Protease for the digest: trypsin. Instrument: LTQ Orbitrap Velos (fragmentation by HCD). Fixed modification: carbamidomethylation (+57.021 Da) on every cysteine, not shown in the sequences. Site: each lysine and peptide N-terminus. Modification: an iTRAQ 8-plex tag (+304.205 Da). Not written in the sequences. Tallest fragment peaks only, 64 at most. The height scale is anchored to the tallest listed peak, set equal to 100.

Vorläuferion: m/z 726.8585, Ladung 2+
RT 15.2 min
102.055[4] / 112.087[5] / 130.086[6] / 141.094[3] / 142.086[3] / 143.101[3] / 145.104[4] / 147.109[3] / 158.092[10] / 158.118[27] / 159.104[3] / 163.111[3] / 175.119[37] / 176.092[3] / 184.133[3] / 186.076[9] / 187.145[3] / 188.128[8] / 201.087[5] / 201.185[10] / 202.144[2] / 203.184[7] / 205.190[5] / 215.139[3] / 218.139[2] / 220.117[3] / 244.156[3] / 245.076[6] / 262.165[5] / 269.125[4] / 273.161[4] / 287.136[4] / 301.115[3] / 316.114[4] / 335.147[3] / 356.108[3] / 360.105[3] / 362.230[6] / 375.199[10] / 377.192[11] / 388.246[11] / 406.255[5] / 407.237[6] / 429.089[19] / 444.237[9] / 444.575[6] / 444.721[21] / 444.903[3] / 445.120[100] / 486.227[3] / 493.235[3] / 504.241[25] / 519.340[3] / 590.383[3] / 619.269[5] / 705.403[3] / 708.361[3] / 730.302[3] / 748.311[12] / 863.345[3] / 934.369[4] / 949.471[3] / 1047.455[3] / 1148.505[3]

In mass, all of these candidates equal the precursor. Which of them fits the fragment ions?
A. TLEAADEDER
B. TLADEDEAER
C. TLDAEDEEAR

Candidate B. Matched ions (b and y): 5 for A, 13 for B and 11 for C.

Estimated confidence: 0.99
Annotation:
- y1, 175.119
- y4, 504.241
- y6, 748.311
- y1-NH3, 158.092
- y3, 375.199
- b1, 406.255
- y5, 619.269
- imm. R-NH3, 112.087
- y8, 934.369
- imm. E, 102.055
- y2-NH3, 287.136
- int ADE, 316.114
- b2, 519.340
- int DED, 360.105
- y4-H2O, 486.227
- b6, 949.471
- y9, 1047.455
- y7, 863.345
- b3, 590.383
- y6-H2O, 730.302
- b4, 705.403